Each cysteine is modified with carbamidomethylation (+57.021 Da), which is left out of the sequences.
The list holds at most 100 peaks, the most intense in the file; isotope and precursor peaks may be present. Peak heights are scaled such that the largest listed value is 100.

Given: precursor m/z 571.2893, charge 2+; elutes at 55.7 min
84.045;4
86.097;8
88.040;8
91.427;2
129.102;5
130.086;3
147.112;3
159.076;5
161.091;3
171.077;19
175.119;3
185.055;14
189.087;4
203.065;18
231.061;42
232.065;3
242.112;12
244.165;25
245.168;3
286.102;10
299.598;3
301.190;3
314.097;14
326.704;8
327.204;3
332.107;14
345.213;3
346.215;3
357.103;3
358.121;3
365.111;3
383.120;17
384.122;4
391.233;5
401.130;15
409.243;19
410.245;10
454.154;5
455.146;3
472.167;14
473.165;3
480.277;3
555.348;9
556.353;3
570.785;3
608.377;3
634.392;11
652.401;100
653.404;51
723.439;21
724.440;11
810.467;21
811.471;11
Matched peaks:
- 86.097: imm(L/I)
- 88.040: a1
- 129.102: y1-H2O
- 130.086: y1-NH3
- 147.112: y1
- 159.076: internal-SA
- 161.091: internal-TS-CO
- 171.077: internal-TS-H2O
- 189.087: internal-TS
- 203.065: a2
- 231.061: b2
- 232.065: b2 isotope
- 244.165: y2
- 245.168: y2 isotope
- 314.097: b3-H2O
- 326.704: y6++
- 327.204: y3-H2O
- 332.107: b3
- 345.213: y3
- 401.130: b4-H2O
- 409.243: internal-PPLT
- 410.245: internal-PPLT isotope
- 472.167: b5-H2O
- 555.348: y5
- 556.353: y5 isotope
- 634.392: y6-H2O
- 652.401: y6
- 653.404: y6 isotope
- 723.439: y7
- 724.440: y7 isotope
- 810.467: y8
- 811.471: y8 isotope
Rank 1: DDTSAPPLTPK
Probability correct: 0.99
Modifications: none; Theoretical neutral mass: 1140.5663 Da; Mass error: -1.9 ppm; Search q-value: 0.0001; Neutral mass: 1140.564 Da; Order taken from the database: P7-L8

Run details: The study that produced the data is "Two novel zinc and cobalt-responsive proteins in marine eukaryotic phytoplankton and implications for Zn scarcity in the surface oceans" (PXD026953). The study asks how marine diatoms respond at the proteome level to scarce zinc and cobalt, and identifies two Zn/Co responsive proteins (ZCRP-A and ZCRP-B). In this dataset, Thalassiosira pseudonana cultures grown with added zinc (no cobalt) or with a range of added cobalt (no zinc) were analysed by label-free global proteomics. Conditions of this sample: organism: Thalassiosira pseudonana; strain: CCMP1335; material: whole cells; treatment: zinc added (no cobalt); time: log phase; medium: EDTA-buffered trace metal seawater medium. Protease used: trypsin. Data acquired on Q Exactive.